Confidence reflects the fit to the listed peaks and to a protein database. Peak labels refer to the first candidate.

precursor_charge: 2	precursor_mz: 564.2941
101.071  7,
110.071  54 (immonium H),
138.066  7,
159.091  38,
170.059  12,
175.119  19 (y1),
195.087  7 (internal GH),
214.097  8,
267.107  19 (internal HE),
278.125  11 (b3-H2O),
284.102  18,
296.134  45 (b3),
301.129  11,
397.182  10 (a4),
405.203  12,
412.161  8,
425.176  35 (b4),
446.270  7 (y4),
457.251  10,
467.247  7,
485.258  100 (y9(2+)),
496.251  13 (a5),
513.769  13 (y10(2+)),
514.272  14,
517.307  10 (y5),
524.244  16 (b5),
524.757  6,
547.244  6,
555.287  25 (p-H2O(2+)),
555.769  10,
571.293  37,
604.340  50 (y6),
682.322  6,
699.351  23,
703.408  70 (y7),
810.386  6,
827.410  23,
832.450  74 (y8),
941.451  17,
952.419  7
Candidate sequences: {"TGHEVSAGTIR": "99%"}
Modified residues: none; Cleavages seen: 8 of 10; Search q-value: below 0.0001; Organism: Marchantia polymorpha; Observed mass: 1126.574 Da
Looks chimeric with: WNQQGGPGQR (2+, m/z 564.27): 301.129 b2, 457.251 y4, 514.272 y5, 571.293 y6, 699.351 y7, 827.410 y8, 941.451 y9

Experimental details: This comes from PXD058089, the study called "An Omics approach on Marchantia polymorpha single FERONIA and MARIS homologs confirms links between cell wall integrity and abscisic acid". This one is from Marchantia polymorpha. Conditions of this sample: run type: fraction series; material: thallus with rhizoids; pooled conditions: Tak-1, Tak-2, Mpfer-1, Mpmri-1; extract: strong cation exchange fractionation; fraction: SCX fraction 8. The proteins underwent trypsin digestion. Tandem mass spectra were obtained on Q Exactive Plus by means of HCD fragmentation.